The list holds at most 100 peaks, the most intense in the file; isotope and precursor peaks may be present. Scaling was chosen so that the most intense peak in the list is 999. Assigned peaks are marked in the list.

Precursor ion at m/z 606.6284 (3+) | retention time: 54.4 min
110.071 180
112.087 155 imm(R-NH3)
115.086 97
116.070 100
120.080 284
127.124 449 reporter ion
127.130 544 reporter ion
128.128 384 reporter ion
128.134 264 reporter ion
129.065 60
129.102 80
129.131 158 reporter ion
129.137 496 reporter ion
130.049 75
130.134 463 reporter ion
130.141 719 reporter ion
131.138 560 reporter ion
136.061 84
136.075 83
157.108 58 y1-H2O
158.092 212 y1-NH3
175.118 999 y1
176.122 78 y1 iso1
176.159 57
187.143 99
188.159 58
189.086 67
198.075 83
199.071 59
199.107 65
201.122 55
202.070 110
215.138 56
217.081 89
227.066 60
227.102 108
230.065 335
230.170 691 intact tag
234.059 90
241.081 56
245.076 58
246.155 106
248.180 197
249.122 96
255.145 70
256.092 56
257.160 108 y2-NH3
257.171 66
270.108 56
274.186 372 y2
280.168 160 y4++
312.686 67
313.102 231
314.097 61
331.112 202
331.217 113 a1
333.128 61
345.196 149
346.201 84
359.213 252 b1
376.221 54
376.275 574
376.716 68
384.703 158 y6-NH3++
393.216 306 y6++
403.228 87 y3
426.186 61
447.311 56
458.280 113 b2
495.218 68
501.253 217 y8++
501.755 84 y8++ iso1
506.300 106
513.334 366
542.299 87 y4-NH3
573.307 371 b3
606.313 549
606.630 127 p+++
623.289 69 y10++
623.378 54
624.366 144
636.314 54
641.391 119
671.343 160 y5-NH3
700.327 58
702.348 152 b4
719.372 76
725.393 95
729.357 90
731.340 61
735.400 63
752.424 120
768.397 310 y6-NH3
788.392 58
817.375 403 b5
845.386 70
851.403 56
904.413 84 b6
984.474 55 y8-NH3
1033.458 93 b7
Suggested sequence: [TMT6plex]-EVDEDSEPEREVR (0.99)
Formula: C71[13C]4H121N20[15N]O31
Error: -0.5 ppm
Share of listed intensity explained: 59%
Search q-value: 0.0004
Organism: Homo sapiens
Observed mass: 1816.863 Da
Order not fixed by the main ion series: P8-E9

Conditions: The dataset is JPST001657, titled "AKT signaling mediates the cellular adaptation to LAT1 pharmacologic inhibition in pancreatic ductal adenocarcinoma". The sample is from Homo sapiens. Sample conditions: strain: MIA PaCa-2; material: cells. Cleaved with trypsin. The measurements were made on Q Exactive.